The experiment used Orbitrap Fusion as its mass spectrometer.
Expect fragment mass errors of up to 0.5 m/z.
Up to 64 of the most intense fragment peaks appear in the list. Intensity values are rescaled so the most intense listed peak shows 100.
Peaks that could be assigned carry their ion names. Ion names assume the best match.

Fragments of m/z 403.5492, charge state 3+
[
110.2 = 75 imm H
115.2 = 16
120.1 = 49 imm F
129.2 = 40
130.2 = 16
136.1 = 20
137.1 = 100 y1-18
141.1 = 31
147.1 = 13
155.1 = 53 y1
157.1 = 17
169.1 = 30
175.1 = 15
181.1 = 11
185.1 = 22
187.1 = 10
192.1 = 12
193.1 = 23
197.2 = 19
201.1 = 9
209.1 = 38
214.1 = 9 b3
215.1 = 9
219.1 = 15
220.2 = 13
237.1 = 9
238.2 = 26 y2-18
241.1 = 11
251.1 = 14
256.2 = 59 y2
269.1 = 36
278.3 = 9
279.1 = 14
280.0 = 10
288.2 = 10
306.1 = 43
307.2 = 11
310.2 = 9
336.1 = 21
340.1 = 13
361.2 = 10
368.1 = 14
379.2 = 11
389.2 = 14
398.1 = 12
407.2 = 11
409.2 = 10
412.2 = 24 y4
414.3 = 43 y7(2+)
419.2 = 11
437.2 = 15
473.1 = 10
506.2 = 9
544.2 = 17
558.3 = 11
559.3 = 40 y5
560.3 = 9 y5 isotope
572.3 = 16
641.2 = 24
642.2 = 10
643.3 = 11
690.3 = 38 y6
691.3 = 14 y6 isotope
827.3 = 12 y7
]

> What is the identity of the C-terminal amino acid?
K = lysine.

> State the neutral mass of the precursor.
Using (m/z − 1.00728) × 3, the mass is 1207.626 Da.

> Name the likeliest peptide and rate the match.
{"GGVPAHMFGVTK[Label:13C(6)15N(2)]": 0.99}

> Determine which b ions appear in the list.
b3.

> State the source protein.
Protein ecdysoneless homolog (ECD, O95905), residues 69 to 80.